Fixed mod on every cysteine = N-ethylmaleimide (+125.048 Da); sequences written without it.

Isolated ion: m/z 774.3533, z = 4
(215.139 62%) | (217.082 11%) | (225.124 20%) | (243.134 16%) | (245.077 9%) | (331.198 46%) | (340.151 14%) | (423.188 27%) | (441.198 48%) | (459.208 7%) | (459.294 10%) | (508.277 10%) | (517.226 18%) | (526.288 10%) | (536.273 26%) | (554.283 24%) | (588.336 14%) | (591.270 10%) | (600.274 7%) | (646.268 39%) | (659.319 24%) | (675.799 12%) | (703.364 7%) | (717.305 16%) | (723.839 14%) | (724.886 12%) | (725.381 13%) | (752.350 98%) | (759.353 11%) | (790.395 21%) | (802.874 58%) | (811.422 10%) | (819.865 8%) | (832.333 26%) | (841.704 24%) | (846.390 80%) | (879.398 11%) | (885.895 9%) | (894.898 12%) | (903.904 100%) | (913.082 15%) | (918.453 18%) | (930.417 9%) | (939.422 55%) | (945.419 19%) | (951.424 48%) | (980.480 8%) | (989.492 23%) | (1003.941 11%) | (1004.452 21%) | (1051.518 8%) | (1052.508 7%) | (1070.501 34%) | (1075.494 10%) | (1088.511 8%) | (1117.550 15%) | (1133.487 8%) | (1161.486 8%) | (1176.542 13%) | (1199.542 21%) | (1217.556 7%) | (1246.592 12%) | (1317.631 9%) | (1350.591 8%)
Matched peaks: a2 = 215.139, DT internal = 217.082, b2-H2O = 225.124, b2 = 243.134, DE internal = 245.077, y3 = 331.198, b3-H2O = 340.151, b4-H2O = 441.198, b4 = 459.208, y4 = 459.294, b5-H2O = 554.283, y5 = 588.336, b11-H2O²⁺ = 600.274, y12²⁺ = 659.319, y6 = 703.364, y13²⁺ = 723.839, y14²⁺ = 752.350, y7 = 790.395, y15²⁺ = 802.874, b7-H2O = 811.422, y24³⁺ = 841.704, y16²⁺ = 846.390, y25³⁺ = 879.398, y17-H2O²⁺ = 894.898, y17²⁺ = 903.904, y26³⁺ = 913.082, y8 = 918.453, y18-H2O²⁺ = 930.417, y18²⁺ = 939.422, y27³⁺ = 951.424, y9 = 989.492, y19²⁺ = 1003.941, y19²⁺ isotope = 1004.452, b10-H2O = 1070.501, b10 = 1088.511, y10 = 1117.550, y22²⁺ = 1133.487, b11-H2O = 1199.542, b11 = 1217.556, y11 = 1246.592, y12 = 1317.631
Match: ELDTIKEGSDEADSTGEAEQAQSDEKPSK
Match confidence: 99%
Theoretical neutral mass: 3093.3746 Da; Explained intensity: 76%; Cleavages seen: 22 of 28; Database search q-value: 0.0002

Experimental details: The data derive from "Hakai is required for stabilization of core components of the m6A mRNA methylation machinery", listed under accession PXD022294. The biological material was derived from Drosophila melanogaster. Recorded for this sample: strain: S2R+; material: cells; silac mix: Hakai knockdown (heavy) vs lacZ control knockdown (light), forward. Digestion of the proteins employed trypsin. Fragmentation: HCD; instrument: Q Exactive Plus.